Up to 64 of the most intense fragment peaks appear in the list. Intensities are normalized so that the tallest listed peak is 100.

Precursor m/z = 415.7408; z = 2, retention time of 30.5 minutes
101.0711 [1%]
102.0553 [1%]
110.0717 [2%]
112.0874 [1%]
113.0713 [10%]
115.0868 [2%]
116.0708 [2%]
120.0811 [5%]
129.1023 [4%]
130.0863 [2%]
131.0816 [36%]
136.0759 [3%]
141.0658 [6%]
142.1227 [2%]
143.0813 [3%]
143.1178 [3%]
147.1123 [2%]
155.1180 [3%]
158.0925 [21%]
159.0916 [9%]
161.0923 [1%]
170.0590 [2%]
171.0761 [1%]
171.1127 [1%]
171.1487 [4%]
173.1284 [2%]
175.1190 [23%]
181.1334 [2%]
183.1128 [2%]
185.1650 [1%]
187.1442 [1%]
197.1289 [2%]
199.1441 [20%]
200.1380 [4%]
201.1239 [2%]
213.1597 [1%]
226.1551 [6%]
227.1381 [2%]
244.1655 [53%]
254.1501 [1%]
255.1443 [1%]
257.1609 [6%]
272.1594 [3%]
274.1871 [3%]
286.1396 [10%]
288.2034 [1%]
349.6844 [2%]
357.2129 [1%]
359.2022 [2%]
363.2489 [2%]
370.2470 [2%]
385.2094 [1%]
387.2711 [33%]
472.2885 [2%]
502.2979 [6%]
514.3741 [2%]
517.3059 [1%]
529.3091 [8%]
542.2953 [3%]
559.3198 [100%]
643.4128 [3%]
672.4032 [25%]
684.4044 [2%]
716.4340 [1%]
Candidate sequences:
* ASLGDLVR (prob. 0.99)
Mods: none | Theoretical neutral mass: 829.4658 Da | Precursor error: +1.5 ppm | Share of listed intensity explained: 74% | From protein: NADPH oxidase activator 1 (NOXA1, Q86UR1) | Taxon: Homo sapiens
Interpreted peaks:
112.0874: Imm-R-NH3
131.0816: a2
141.0658: b2-H2O
143.1178: int LG-CO
158.0925: y1-NH3
171.1127: int LG
173.1284: int SL-CO
175.1190: y1
183.1128: int SL-H2O
185.1650: int LV-CO
201.1239: int SL
213.1597: int LV
244.1655: a3
254.1501: b3-H2O
257.1609: y2-NH3
272.1594: b3
274.1871: y2
286.1396: int LGD
370.2470: y3-NH3
385.2094: int GDLV
387.2711: y3
502.2979: y4
542.2953: y5-NH3
559.3198: y5
672.4032: y6

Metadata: The study's record names Homo sapiens and Mus musculus. Sample conditions: strain: 4T1 (breast cancer cell line); material: exosomes from cell culture supernatant; extract: sequential ultracentrifugation, tryptic digest. Digestion: trypsin. Peptide fragmentation: HCD.